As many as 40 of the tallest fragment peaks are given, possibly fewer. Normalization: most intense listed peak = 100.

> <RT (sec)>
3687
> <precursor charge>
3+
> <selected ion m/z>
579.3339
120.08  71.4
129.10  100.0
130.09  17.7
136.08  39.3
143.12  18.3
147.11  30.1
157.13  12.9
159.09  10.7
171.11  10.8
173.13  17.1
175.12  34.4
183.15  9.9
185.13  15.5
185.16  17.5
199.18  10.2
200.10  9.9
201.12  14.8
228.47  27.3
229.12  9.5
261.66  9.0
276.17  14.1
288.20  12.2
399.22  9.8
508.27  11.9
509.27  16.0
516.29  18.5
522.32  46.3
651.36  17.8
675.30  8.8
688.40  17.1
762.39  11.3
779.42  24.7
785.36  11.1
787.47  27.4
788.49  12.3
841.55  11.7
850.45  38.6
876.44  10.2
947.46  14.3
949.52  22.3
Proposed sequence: FKILDAVVAQEPLHR [firm, 99%]
Modifications: none
Theoretical neutral mass: 1734.9781 Da
Error: +1.0 ppm
Share of listed intensity explained: 48%
Cleavages seen: 8 of 14
Protein match: 116 kDa U5 small nuclear ribonucleoprotein component (EFTUD2, Q15029)
Residues: 789-803
Species: Homo sapiens
Precursor neutral mass: 1734.980 Da
Residues whose order the peaks leave open: F1-K2, I3-A6, P12-H14
Annotation: imm F (120.08); int. AV-CO (143.12); int. AV (171.11); y1+ (175.12); int. AQ (200.10); int. LD-CO (201.12); int. LD (229.12); y4++ (261.66); b2+ (276.17); int. LDAV (399.22); y4+ (522.32); y5+ (651.36); b6+ (688.40); y6-NH3+ (762.39); y6+ (779.42); b7+ (787.47); y7+ (850.45); y8+ (949.52)

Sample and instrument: The sample was prepared from Homo sapiens. Sample conditions: strain: HEK-293T; material: nuclear extract; extract: mNeonGreen-Trap immunoprecipitation. Proteolysis was carried out with trypsin. Acquisition details: instrument Orbitrap Exploris 480, fragmentation HCD.